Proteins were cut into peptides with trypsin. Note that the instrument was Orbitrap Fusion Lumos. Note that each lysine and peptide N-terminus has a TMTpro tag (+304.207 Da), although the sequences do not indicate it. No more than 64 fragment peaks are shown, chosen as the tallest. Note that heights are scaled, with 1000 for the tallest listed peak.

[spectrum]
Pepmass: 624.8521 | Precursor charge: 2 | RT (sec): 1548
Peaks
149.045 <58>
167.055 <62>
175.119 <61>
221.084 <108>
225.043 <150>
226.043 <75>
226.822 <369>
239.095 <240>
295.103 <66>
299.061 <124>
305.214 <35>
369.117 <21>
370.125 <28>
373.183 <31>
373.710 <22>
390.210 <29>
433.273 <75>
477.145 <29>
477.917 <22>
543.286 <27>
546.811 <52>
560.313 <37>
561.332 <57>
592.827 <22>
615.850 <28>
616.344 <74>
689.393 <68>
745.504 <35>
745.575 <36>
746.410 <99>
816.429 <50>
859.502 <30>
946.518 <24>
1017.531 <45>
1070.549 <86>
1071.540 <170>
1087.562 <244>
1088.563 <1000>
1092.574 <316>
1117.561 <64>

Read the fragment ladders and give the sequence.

The uncharged mass of the precursor at m/z 624.8521 (2+) is 1247.690 Da.

Start at 19.018 (water plus a proton) and follow the y series from the C-terminus:
y1 175.119: +156.101 = R
y3 390.210: +215.091 = tentatively N + T, or Q + S, order unknown
y5 560.313: +170.103 = tentatively A + V, or G + L/I, order unknown
y7 816.429: +256.116 = perhaps Q + Q
Final y -> MH+: 432.27 = Q with the terminal +304.21

In the b series, reading runs from the N-terminus and begins at a proton (1.007):
b1 433.273: +432.266 = Q with the terminal +304.21
b2 561.332: +128.059 = Q
b3 689.393: +128.061 = Q
b4 746.410: +57.017 = G
b5 859.502: +113.092 = L/I
b6 946.518: +87.016 = S
What remains between the final b ion and the whole peptide (MH+, less water)? 284.17 = tentatively Q + R, order unknown

Between the cleavages of b 946.518 and y 175.119, by the precursor mass: 128.07 = Q

It matches QQQGLSQR, which is 1247.691 Da by calculation. The masses do not tell L from I, so that choice is not read from the ladders.

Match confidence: 99%
Annotation:
175.119 y1
390.210 y3
560.313 y5
816.429 y7
433.273 b1
561.332 b2
689.393 b3
746.410 b4
859.502 b5
946.518 b6
373.183 y3-NH3
543.286 y5-NH3
615.850 p-H2O++
616.344 p-NH3++
305.214 whole tag